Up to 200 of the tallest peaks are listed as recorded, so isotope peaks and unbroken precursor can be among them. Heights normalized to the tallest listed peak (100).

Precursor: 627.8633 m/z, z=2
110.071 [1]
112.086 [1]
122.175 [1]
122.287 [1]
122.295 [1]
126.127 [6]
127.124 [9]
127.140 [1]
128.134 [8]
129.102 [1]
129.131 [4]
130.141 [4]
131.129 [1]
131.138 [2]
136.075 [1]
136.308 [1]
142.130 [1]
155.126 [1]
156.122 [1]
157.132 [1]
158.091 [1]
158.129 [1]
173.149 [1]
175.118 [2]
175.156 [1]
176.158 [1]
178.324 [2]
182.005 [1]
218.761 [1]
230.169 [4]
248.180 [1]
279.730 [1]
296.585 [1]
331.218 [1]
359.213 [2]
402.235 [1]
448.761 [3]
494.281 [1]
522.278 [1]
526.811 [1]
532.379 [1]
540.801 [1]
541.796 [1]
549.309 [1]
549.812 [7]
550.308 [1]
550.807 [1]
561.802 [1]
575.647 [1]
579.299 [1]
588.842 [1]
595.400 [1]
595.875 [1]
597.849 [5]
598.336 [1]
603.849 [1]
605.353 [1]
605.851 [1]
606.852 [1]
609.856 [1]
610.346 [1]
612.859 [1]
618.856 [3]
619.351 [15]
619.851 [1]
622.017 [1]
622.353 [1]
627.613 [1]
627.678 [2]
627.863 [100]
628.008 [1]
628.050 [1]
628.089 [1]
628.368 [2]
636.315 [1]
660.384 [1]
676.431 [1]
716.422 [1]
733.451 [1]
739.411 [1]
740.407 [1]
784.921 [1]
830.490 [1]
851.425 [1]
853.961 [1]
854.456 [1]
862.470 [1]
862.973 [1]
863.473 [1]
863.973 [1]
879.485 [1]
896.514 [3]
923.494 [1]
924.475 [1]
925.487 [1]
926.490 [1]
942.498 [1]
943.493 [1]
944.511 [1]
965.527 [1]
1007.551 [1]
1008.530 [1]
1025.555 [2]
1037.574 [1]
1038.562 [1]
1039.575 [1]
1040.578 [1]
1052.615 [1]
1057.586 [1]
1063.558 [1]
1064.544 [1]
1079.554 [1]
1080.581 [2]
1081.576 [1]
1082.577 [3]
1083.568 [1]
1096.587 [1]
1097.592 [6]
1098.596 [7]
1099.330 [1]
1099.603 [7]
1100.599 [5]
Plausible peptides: {"[TMT6plex]-EYGGSK[TMT6plex]R": "high, 98%"}
Mods: a TMT 6/10/11-plex tag on the N-terminus and a TMT 6/10/11-plex tag on K6; Bond coverage: 6 of 6; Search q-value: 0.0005; Precursor neutral mass: 1253.712 Da
Marked peaks: 627.863 [precursor++] | 619.351 [precursor-NH3++] | 127.124 [tag reporter] | 128.134 [tag reporter] | 126.127 [tag reporter] | 129.131 [tag reporter] | 230.169 [whole tag] | 130.141 [tag reporter] | 896.514 [y6] | 618.856 [precursor-H2O++] | 448.761 [y6++] | 359.213 [b1] | 131.138 [tag reporter] | 175.118 [y1] | 331.218 [a1] | 733.451 [y5] | 540.801 [b6++] | 879.485 [y6-NH3] | 522.278 [b2] | 716.422 [y5-NH3] | 579.299 [b3] | 158.091 [y1-NH3] | 494.281 [a2] | 619.851 [precursor-NH3++ iso1] | 136.075 [imm(Y)] | 636.315 [b4] | 676.431 [y4] | 532.379 [y2] | 112.086 [imm(R-NH3)]

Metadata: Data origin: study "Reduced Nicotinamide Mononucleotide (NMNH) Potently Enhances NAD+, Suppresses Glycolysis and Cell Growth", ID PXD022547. The sample material stems from Homo sapiens. The proteins were cleaved with trypsin. Recorded with HCD fragmentation (instrument: Orbitrap Fusion Lumos).